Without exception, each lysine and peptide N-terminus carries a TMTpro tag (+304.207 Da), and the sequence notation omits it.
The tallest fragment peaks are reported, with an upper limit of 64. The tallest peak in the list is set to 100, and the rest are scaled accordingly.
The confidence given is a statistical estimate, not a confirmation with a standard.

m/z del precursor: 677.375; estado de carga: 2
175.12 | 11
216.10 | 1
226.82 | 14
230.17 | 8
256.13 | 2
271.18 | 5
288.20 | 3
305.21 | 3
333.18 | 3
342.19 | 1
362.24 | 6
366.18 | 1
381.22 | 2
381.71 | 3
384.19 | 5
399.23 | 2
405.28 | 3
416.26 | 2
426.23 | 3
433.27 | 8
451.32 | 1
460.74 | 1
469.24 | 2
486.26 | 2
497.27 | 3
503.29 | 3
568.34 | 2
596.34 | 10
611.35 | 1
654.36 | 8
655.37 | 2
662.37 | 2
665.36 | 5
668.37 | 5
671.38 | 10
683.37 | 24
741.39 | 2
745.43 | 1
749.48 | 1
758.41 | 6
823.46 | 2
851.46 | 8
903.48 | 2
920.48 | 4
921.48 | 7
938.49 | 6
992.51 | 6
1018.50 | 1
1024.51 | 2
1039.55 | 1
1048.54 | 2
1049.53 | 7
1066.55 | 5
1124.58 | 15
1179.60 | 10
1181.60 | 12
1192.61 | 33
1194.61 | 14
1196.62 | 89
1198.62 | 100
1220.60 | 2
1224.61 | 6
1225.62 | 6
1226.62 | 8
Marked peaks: {"y1": 175.12, "y2": 288.20, "y3": 416.26, "y4": 503.29, "y6": 671.38, "y7": 758.41, "y8": 921.48, "y9": 992.51, "b1": 362.24, "b2": 433.27, "b3": 596.34, "b4": 683.37, "b6": 851.46, "b7": 938.49, "b8": 1066.55, "y2-NH3": 271.18, "y3-NH3": 399.23, "y4-NH3": 486.26, "y6-NH3": 654.36, "y7-NH3": 741.39, "b4-H2O": 665.36, "b7-H2O": 920.48, "b8-H2O": 1048.54, "a2": 405.28, "a3": 568.34, "a4": 655.37, "a6": 823.46, "precursor-H2O^2+": 668.37, "internal SPA": 256.13, "internal PASQ": 384.19, "internal PASQI": 497.27, "cleaved tag": 305.21}
Plausible peptides:
#1 GAYSPASQIR: confident, 99%
Chemical formula: C53[13C]7H97N15[15N]2O18 | Monoisotopic mass: 1352.7373 Da | Explained intensity: 33% | Cleavages seen: 8 of 9 | Residues the ladder does not order: P5-A6

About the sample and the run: Digestion enzyme: trypsin. The spectra were recorded on Orbitrap Fusion Lumos.